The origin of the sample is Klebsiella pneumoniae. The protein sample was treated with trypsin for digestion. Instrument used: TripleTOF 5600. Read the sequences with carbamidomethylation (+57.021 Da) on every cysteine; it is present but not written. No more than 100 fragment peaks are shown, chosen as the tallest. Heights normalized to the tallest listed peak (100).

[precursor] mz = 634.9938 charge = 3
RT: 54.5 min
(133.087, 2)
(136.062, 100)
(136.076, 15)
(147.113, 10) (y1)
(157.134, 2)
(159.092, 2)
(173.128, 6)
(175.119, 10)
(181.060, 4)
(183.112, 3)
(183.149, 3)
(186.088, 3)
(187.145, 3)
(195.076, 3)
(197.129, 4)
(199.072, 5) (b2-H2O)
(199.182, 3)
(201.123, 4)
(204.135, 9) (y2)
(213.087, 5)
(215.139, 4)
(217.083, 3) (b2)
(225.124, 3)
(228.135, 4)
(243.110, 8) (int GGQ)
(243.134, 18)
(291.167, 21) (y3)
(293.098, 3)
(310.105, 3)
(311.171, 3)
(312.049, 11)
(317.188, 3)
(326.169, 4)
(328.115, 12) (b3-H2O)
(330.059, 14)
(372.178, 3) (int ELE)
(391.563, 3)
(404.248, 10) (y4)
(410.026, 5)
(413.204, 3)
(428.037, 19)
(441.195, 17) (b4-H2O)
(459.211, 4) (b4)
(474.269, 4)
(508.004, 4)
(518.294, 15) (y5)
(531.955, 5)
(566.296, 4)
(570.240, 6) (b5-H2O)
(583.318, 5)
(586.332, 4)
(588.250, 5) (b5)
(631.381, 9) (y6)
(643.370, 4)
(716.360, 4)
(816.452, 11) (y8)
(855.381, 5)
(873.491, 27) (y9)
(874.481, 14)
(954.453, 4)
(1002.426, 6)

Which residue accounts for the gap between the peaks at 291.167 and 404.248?
Gap: 113.081 | Match: leucine or isoleucine (L/I) | Residue mass: 113.084

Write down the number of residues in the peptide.
The peptide has 18 residues.

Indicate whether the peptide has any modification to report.
None.

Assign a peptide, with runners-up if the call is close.
* ESELEIETVGGQLNISGK: 0.99

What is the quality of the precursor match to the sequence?
Referenced to the computed m/z of 634.9933, the error is +0.7 ppm.

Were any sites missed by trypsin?
It has none.